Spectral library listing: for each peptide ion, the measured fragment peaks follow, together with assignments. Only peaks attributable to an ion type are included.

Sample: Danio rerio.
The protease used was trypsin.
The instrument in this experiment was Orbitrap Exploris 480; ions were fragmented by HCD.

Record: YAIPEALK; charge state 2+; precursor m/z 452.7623
129.102 15 y1-H2O
130.086 9 y1-NH3
136.076 100 immonium Y
147.113 12 y1
207.112 29 a2
235.108 32 b2
279.169 5 y5++
298.140 21 internal-PEA
331.234 10 y3
340.187 11 internal-IPE
411.226 12 internal-AIPE
460.276 4 y4
557.331 63 y5
670.417 14 y6
741.454 12 y7
Conf.: 0.99